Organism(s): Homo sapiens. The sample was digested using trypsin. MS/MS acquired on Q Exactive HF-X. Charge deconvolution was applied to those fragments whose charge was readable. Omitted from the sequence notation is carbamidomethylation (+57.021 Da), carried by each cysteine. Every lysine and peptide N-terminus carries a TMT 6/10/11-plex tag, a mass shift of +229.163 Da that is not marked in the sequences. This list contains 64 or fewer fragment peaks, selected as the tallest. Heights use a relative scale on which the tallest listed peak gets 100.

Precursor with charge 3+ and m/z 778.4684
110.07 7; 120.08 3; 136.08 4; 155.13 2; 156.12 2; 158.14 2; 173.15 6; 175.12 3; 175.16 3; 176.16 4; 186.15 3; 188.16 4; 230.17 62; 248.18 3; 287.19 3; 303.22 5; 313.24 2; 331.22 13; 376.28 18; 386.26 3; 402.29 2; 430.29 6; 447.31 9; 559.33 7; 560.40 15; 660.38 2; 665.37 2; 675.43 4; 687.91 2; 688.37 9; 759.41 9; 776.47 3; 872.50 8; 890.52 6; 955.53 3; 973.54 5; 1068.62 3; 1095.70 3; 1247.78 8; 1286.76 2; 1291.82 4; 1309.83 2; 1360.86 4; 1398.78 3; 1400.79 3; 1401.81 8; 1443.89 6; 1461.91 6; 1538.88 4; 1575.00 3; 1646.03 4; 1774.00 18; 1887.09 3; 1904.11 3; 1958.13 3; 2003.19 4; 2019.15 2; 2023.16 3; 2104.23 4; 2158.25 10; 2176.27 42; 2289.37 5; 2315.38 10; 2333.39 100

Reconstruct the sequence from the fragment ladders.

With m/z 778.4684 and charge 3+, the precursor has a neutral mass of 2332.383 Da.

The y series is read from the C-terminus and starts from water plus a proton (19.018):
y1 376.28: +357.26 = K(+229.16)
y2 447.31: +71.03 = A
y3 560.40: +113.09 = L/I
y4 675.43: +115.03 = D
y5 776.47: +101.04 = T
y6 890.52: +114.05 = N
y7 1247.78: +357.26 = K(+229.16)
y8 1360.86: +113.08 = L/I
y9 1461.91: +101.05 = T
y10 1575.00: +113.09 = L/I
y11 1646.03: +71.03 = A
y13 1904.11: +258.08 = perhaps E + E
y14 2003.19: +99.08 = V
From the last y ion to the intact peptide (MH+): 330.20 = T with the terminal +229.16

b series | from N-terminus | start H+ (1.007):
b1 331.22: +330.21 = T with the terminal +229.16
b2 430.29: +99.07 = V
b3 559.33: +129.04 = E
b4 688.37: +129.04 = E
b5 759.41: +71.04 = A
b6 872.50: +113.09 = L/I
b7 973.54: +101.04 = T
b9 1443.89: +470.35 = a gap, perhaps K(+229.16) + L/I
b ion 1774.00: +330.11 = a gap, not read here
b ion 1887.09: +113.09 = L/I
b ion 1958.13: +71.04 = A
Delta (MH+ - H2O - last b): 357.25 = K(+229.16)

Sequence matched: TVEEALTIKNTDIAK (theoretical mass 2332.382 Da). The steps do not tell L from I, so the letters chosen there are not shown by the ladders.

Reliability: 99%
Peak labels:
2333.39 p
230.17 whole tag
376.28 y1
1774.00 b12
560.40 y3
331.22 b1
447.31 y2
759.41 b5
688.37 b4
872.50 b6
1247.78 y7
559.33 b3
430.29 b2
1461.91 y9
1443.89 b9
890.52 y6
973.54 b7
303.22 a1
1360.86 y8
675.43 y4
2003.19 y14
1646.03 y11
776.47 y5
1887.09 b13
1904.11 y13
1068.62 b8-H2O
955.53 b7-H2O
1958.13 b14
1575.00 y10
402.29 a2
660.38 a4